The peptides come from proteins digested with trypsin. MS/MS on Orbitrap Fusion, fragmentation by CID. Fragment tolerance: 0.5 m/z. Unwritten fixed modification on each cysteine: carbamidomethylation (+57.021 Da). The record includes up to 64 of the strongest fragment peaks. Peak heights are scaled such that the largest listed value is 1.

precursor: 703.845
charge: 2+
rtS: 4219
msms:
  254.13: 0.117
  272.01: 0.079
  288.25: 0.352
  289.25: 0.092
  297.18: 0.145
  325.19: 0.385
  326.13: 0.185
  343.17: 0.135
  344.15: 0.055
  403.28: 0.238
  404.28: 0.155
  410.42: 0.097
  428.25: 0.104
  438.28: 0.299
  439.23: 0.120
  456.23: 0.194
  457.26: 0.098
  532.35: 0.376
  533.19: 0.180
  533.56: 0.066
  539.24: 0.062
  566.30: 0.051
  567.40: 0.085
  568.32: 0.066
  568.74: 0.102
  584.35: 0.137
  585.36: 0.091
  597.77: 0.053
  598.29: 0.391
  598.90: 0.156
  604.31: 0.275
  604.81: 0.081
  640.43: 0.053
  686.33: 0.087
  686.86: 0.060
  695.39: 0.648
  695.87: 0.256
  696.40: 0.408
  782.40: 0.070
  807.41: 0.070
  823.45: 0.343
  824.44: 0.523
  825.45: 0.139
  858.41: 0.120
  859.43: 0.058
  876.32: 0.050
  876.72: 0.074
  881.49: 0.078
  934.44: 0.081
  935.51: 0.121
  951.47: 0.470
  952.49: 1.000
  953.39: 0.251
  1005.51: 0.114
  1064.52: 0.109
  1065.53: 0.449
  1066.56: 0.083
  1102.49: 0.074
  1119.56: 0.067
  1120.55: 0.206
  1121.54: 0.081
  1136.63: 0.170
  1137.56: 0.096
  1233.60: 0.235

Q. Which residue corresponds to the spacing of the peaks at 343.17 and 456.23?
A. With a residue mass of 113.08, leucine or isoleucine (L/I) matches the gap of 113.06.

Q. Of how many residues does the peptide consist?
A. It has 12 residues.

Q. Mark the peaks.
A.
- y7, 951.47
- b4-H2O, 325.19
- y4, 532.35
- y2, 288.25
- y6, 823.45
- b5-H2O, 438.28
- y3, 403.28
- b5, 456.23
- y4 M+1, 533.19
- b6, 584.35
- b4, 343.17
- b8-NH3, 858.41
- b5-H2O M+1, 439.23
- b3-H2O, 254.13
- y8, 1064.52
- a5, 428.25
- b6-NH3, 567.40
- y7-NH3, 934.44
- b10-NH3, 1102.49
- b10, 1119.56
- b8-NH3 M+1, 859.43
- b6-H2O, 566.30

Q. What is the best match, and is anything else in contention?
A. EAAALQQYEDIR (confidence 0.99)

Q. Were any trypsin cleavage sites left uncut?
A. No site was missed.

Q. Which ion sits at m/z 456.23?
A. Identity of m/z 456.23: b5 - the first 5 residues (EAAAL), charge 1+.